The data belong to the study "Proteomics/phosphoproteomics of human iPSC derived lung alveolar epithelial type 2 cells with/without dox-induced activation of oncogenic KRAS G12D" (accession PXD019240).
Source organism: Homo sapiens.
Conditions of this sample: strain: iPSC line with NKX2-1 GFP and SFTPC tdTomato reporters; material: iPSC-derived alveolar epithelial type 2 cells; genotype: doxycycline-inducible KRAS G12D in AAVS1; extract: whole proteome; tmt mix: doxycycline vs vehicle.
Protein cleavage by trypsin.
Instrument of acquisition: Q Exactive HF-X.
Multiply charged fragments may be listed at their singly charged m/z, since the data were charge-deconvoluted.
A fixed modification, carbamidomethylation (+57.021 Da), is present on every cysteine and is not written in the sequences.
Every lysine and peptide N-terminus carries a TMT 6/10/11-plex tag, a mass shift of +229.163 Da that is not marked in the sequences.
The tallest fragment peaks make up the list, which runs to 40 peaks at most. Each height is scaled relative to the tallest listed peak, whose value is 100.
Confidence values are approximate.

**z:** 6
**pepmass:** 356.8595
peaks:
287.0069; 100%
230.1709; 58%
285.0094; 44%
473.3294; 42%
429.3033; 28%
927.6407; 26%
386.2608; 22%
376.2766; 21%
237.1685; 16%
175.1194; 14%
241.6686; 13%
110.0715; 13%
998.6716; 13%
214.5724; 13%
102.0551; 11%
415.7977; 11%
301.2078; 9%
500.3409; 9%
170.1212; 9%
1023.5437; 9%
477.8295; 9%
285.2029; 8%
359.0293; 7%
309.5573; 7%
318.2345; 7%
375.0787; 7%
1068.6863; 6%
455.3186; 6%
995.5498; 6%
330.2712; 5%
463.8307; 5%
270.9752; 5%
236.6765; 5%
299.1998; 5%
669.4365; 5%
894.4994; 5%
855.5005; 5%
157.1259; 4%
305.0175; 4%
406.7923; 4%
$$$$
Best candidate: HLREEEEEGEKHR 90%
Elemental formula: C84[13C]8H148N26[15N]2O30 | Calculated monoisotopic mass: 2135.1125 Da | Backbone bonds with an ion: 5 of 12 | From protein: Coiled-coil domain-containing protein 12 (CCDC12, Q8WUD4) | Stretches of unproven order: H1-E5, G9-E10, K11-H12
Interpreted peaks: 175.12: y1; 669.44: y3; 855.50: y5; 894.50: b5; 1023.54: b6; 995.55: a6; 102.06: imm. E; 110.07: imm. H; 230.17: tag ion